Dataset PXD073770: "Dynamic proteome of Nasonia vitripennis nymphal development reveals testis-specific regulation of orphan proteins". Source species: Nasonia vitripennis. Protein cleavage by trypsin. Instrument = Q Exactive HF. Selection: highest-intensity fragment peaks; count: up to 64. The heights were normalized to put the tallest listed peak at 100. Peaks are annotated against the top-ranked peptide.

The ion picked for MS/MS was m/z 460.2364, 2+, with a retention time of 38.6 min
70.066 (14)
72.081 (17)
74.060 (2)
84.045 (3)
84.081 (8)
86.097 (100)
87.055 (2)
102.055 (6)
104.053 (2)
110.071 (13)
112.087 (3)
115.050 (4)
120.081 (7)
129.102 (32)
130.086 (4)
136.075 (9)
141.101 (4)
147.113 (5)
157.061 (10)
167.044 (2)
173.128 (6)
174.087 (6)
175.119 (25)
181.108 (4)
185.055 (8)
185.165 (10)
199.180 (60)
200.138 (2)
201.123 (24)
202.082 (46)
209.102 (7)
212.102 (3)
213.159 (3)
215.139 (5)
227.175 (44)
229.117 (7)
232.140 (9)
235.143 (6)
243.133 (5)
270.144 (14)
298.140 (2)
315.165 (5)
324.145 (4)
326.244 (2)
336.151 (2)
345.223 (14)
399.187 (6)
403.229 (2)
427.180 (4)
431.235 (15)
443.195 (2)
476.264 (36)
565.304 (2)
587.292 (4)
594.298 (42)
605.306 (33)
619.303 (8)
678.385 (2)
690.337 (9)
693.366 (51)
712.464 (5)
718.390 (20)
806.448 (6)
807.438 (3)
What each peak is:
84.05 → immonium E-H2O
86.10 → immonium L/I
87.06 → immonium N
102.06 → immonium E
104.05 → immonium M
112.09 → immonium R-NH3
174.09 → a2
175.12 → y1
185.06 → b2-NH3
202.08 → b2
232.14 → y2
298.14 → b3-NH3
315.17 → b3
345.22 → y3
427.18 → b4-NH3
476.26 → y4
587.29 → y5-H2O
605.31 → y5
718.39 → y6
Top hit: SNLEMIGR
Conf.: 99%
Modifications: none | Precursor error: -1.1 ppm | Explained intensity: 40% | Backbone bonds with an ion: 6 of 7 | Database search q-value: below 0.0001 | Source protein: Myofilin (100120906, A0A7M7H4W4) | Taxon: Nasonia vitripennis | Neutral mass: 918.458 Da
Probably mixed in: LLVYNAAR (2+), giving b2 227.18, b3 326.24, y4 431.24, y5 594.30, y6 693.37, y7 806.45